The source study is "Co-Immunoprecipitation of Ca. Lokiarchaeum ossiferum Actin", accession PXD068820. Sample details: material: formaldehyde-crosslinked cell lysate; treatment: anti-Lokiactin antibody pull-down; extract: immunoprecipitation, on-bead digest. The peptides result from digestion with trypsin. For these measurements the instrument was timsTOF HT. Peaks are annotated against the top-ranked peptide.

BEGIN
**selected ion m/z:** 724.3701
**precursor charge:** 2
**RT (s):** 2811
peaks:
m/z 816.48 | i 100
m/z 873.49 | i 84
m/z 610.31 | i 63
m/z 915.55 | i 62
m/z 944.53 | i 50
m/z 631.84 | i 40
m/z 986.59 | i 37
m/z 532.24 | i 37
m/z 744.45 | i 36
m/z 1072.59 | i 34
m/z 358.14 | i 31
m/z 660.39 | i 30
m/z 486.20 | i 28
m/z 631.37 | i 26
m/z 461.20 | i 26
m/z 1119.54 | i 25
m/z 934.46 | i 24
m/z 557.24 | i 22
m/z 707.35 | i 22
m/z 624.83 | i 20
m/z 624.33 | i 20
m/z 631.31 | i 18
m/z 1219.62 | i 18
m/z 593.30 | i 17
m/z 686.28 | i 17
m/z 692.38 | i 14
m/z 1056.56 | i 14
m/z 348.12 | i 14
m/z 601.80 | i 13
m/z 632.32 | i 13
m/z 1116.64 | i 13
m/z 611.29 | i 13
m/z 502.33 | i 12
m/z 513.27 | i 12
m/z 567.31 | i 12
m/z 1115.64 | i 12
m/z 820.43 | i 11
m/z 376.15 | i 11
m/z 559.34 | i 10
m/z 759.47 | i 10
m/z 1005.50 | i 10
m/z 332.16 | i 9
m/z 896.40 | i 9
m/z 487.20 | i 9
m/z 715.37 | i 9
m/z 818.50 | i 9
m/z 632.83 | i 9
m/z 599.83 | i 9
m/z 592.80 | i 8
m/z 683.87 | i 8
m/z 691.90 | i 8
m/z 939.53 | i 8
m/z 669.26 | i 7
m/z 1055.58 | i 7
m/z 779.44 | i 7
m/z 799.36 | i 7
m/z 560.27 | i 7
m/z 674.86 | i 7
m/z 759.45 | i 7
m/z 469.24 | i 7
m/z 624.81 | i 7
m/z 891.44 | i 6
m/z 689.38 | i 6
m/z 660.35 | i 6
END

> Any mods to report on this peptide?
Yes. Reportable: oxidation on M3.

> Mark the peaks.
502.33,y4
631.37,y5 +E
744.45,y6 +L
873.49,y7 +E
944.53,y8 +A
1072.59,y9 +Q
1219.62,y10 +M[Oxidation]
610.31,y10++
376.15,b3 +EVM[Oxidation]
601.80,y10-NH3++
358.14,b3-H2O
486.20,b4-H2O
557.24,b5-H2O
686.28,b6-H2O
799.36,b7-H2O
715.37,precursor-H2O++

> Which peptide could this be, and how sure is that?
EVM[Oxidation]QAELEELIK
Conf.: very high, 99%

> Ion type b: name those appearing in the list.
b3.

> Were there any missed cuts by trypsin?
There are none.

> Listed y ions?
y4, y5, y6, y7, y8, y9 and y10.

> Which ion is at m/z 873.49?
The ion y7 gives the peak at m/z 873.49; it corresponds to the last 7 residues (ELEELIK), charge 1+.